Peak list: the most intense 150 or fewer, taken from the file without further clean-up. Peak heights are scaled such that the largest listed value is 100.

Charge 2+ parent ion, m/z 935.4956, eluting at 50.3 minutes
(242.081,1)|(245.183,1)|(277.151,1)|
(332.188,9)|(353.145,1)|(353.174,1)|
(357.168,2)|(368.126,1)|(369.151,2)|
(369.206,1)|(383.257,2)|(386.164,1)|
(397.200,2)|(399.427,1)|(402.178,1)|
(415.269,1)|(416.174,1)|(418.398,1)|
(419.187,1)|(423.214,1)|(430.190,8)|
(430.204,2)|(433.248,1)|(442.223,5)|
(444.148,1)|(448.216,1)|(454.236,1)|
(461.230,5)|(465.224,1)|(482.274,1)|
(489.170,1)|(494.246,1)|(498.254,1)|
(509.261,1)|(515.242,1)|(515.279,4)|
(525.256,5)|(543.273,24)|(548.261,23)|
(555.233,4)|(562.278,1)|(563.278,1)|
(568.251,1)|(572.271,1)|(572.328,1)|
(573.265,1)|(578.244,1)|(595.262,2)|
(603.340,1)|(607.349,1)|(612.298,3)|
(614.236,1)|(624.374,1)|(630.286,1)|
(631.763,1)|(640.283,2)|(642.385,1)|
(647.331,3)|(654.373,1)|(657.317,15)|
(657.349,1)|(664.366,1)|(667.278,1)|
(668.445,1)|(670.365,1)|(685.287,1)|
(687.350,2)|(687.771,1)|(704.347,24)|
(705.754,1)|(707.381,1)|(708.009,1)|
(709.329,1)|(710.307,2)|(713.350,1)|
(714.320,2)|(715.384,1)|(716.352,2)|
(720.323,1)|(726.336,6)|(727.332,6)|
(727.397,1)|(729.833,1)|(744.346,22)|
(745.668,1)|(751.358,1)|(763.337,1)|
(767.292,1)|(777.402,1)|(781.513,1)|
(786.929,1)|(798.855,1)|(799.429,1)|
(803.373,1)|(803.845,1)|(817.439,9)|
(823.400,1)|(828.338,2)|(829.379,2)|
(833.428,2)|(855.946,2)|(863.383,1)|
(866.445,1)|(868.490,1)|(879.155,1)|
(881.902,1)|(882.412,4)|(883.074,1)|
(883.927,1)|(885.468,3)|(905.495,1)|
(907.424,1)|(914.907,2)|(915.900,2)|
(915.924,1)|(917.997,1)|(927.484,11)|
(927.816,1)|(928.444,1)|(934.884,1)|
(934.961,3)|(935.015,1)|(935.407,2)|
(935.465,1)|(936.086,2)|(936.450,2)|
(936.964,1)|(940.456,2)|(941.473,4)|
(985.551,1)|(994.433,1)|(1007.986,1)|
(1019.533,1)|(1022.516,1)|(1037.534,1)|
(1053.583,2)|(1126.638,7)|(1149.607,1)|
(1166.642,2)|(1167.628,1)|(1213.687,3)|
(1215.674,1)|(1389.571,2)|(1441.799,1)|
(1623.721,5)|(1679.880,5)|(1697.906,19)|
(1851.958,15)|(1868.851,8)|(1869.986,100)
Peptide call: TAQELNSPVILGVSEGAGK (high, 99%)
Formula: C80H136N22O29; Monoisotopic mass: 1868.9844 Da; Precursor error: -4.1 ppm; Intensity explained: 62%; Backbone bonds with an ion: 12 of 18; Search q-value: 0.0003; Precursor neutral mass: 1868.977 Da; Specificity: one end was not made by the enzyme; Stretches of unproven order: T1-A2, Q3-E4, P8-V9, G16-K19
Annotation: 332.188 = y4 | 430.190 = b4 | 442.223 = int AQEL | 461.230 = y5 | 515.279 = a5 | 525.256 = b5-H2O | 543.273 = b5 | 548.261 = y6 | 607.349 = y13++ | 640.283 = b6-NH3 | 647.331 = y7 | 657.317 = b6 | 664.366 = y14++ | 704.347 = y8 | 716.352 = a7 | 726.336 = b7-H2O | 727.332 = b7-NH3 | 744.346 = b7 | 799.429 = y9-H2O | 817.439 = y9 | 823.400 = b8-H2O | 940.456 = b9 | 1126.638 = y12 | 1149.607 = b11-NH3 | 1166.642 = b11 | 1213.687 = y13 | 1679.880 = y17-H2O | 1697.906 = y17 | 1869.986 = precursor

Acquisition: Proteolytic enzyme: trypsin.